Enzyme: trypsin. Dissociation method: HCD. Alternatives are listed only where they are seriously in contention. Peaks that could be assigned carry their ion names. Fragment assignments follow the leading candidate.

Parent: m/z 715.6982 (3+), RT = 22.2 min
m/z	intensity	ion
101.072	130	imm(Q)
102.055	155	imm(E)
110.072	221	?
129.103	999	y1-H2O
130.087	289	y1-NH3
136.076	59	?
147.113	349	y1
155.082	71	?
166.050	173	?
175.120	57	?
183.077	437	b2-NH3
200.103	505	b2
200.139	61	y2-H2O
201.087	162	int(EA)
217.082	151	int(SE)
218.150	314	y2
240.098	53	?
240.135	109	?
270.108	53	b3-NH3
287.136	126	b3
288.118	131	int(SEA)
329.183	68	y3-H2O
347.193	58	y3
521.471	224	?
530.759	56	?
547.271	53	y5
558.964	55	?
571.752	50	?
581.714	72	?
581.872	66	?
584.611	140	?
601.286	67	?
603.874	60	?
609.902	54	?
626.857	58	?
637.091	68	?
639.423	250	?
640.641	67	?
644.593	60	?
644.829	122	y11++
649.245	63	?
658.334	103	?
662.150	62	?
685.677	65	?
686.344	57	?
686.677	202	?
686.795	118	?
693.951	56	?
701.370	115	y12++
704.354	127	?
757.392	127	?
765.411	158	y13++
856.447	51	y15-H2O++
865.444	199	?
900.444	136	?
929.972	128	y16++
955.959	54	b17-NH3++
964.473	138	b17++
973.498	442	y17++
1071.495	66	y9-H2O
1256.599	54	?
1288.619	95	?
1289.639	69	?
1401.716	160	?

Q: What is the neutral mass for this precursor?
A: 2144.073 Da = 3 × (m/z − 1.00728).

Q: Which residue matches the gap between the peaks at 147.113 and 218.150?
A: Peak-to-peak difference 71.037; matches alanine (A), residue mass 71.037.

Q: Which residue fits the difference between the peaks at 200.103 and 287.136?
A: It works out to 87.033, which fits serine (S) (residue mass 87.032).

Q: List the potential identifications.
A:
  AQSEAEKLAKERQEAEEAK [99%]

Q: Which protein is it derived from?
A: Moesin (MSN, P26038), residues 382 to 400.

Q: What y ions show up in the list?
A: y1, y2, y3, y5, y11, y12, y13, y16 and y17.